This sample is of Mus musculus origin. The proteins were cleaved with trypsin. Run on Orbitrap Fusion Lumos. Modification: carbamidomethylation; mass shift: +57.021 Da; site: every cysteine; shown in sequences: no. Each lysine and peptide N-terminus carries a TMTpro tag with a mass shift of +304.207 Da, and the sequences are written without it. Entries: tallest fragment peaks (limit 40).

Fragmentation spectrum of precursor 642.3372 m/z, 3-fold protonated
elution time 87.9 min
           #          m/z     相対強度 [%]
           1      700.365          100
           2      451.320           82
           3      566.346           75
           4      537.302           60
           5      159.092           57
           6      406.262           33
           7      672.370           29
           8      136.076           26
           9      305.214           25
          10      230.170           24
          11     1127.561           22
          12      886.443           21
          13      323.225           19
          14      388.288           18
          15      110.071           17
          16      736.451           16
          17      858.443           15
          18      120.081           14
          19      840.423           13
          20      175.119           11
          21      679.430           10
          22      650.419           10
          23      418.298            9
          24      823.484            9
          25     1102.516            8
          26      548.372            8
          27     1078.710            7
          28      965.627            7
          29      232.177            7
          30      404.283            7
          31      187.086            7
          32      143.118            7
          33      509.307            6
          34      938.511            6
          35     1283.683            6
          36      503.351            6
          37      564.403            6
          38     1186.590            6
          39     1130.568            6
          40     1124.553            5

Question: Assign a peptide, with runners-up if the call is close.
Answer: TMYWTDSGLDK (99%)

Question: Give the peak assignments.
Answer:
y1 +K	451.320
y2 +D	566.346
y3 +L	679.430
y4 +G	736.451
y5 +S	823.484
y6 +D	938.511
b1 +T	406.262
b2 +M	537.302
b3 +Y	700.365
b4 +W	886.443
b6 +TD	1102.516
a2	509.307
a3	672.370
a4	858.443
immonium Y	136.076
immonium W	159.092
whole tag	305.214